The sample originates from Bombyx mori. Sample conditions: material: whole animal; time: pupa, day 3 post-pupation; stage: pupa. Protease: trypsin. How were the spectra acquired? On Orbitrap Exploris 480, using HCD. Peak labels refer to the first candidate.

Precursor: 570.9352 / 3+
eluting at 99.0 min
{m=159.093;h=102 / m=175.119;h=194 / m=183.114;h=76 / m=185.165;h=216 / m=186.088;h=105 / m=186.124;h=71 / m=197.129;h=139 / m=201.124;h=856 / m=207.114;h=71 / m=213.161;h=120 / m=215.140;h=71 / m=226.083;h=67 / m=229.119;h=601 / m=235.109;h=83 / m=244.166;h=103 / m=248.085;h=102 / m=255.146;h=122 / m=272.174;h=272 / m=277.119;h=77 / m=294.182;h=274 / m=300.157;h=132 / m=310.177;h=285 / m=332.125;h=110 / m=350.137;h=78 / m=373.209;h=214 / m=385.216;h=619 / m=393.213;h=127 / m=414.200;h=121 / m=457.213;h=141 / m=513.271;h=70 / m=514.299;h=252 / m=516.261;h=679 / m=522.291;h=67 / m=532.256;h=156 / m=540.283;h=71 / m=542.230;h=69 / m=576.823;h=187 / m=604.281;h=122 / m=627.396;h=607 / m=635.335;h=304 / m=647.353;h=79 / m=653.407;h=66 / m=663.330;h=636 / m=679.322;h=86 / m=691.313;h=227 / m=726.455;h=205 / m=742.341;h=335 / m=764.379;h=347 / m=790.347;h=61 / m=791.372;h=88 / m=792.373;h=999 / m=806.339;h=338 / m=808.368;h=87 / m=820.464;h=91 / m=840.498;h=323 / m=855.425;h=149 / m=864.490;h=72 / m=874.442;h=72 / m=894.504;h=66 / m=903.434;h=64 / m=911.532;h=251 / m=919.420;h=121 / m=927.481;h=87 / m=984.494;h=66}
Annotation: 792.373 = b6; 516.261 = b4; 663.330 = b5; 385.216 = b3; 764.379 = a6; 806.339 = y6; 742.341 = y6-CH4SO; 635.335 = a5; 310.177 = y2; 691.313 = y5; 855.425 = y7-CH4SO; 457.213 = y3; 393.213 = y3-CH4SO; 604.281 = y4; 919.420 = y7; 332.125 = internal DSF-H2O; 350.137 = internal DSF; 540.283 = y4-CH4SO
Best candidate: RLDMFELDSFM[Oxidation]YK
Probability correct: 0.99
Mods: oxidation on M11
Theoretical neutral mass: 1709.7793 Da
Error: +2.6 ppm
Precursor neutral mass: 1709.784 Da
Another precursor seems to contribute: DLANVLEIPR (2+, m/z 570.33): 175.119 = y1; 229.119 = b2; 272.174 = y2; 300.157 = b3; 414.200 = b4; 513.271 = b5; 514.299 = y4; 726.455 = y6; 840.498 = y7; 911.532 = y8